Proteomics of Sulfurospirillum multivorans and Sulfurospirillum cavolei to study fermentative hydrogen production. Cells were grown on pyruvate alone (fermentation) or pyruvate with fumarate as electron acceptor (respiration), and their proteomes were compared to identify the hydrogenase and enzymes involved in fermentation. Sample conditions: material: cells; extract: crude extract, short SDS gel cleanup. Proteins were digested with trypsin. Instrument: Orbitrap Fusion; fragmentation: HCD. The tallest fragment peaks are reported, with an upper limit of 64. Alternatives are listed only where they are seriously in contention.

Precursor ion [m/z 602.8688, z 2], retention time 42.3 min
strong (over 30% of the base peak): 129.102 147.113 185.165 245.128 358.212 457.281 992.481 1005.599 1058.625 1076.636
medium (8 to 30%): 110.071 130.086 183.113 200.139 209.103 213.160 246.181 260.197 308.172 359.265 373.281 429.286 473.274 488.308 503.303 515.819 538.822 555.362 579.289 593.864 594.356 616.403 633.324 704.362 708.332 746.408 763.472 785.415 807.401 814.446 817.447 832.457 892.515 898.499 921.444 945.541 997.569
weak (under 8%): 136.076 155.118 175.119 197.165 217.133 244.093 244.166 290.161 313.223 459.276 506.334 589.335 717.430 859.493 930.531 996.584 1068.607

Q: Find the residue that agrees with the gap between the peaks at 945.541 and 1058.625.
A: gap=113.084; residue=leucine or isoleucine (L/I); residue mass=113.084

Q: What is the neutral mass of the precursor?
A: 1203.723 Da, from (m/z − 1.00728) × 2.

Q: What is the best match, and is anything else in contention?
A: {"KALEFKDIIK": "99%"}

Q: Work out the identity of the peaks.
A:
129.102: y1-H2O
130.086: y1-NH3
147.113: y1
183.113: b2-NH3
200.139: b2
260.197: y2
313.223: b3
373.281: y3
473.274: b8^2+
488.308: y4
503.303: y8^2+
538.822: y9^2+
589.335: b5
593.864: precursor-H2O^2+
594.356: precursor-NH3^2+
616.403: y5
717.430: b6
763.472: y6
814.446: b7-H2O
832.457: b7
892.515: y7
945.541: b8
1005.599: y8
1058.625: b9
1076.636: y9
Likely co-fragmented peptide: LVANVEEGFAR, 2+, precursor 602.82. Ions: y1 175.119, b2 213.160, y5 579.289, y6 708.332, y7 807.401, y8 921.444, y9 992.481